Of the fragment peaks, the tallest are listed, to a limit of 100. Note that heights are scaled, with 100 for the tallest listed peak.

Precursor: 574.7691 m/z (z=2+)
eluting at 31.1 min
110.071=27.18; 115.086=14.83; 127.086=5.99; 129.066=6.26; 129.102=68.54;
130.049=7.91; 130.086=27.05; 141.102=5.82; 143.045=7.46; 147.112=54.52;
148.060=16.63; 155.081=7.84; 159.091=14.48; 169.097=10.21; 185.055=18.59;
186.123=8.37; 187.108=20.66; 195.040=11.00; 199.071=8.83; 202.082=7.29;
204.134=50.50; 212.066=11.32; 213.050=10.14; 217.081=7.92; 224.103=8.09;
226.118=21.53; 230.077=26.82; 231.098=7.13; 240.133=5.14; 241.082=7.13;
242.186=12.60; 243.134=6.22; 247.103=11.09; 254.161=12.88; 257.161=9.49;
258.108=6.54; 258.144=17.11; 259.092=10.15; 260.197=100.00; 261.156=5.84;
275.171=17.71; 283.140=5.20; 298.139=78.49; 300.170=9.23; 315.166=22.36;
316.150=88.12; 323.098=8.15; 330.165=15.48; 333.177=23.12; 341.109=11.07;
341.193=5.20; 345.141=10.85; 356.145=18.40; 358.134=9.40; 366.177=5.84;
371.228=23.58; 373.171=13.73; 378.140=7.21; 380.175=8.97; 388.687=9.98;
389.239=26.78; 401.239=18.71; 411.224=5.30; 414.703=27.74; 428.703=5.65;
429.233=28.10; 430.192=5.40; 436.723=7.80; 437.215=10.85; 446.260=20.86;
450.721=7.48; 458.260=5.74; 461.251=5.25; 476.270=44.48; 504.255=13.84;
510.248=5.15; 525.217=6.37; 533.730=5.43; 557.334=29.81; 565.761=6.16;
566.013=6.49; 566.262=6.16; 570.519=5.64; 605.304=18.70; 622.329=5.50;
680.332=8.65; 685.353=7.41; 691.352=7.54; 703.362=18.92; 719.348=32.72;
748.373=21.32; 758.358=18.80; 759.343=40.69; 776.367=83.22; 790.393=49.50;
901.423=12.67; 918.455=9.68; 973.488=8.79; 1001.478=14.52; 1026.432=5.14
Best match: RPSYTNGPQE (prob. 99%)
Error: -1.9 ppm
Backbone bonds with an ion: 8 of 9
Observed mass: 1147.524 Da
Peaks accounted for: 148.060 y1, 373.171 y3, 430.192 y4, 254.161 b2, 341.193 b3, 504.255 b4, 605.304 b5, 719.348 b6, 776.367 b7, 388.687 b7^2, 437.215 b8^2, 1001.478 b9, 130.049 y1-18, 258.108 y2-18, 259.092 y2-17, 356.145 y3-17, 758.358 b7-18, 759.343 b7-17, 380.175 b7-17^2, 428.703 b8-17^2, 691.352 a6, 748.373 a7, 973.488 a9, 565.761 prec-18^2, 566.262 prec-17^2, 283.140 int. GPQ

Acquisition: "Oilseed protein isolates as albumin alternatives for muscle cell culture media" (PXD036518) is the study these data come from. Conditions of this sample: organism: Glycine max; material: soybean protein isolate; extract: alkaline extraction, acid precipitation, soluble at pH 7.2, ultrafiltration 3 kDa. The digest was prepared with trypsin. Spectra were acquired by HCD fragmentation; the instrument was Orbitrap Exploris 480.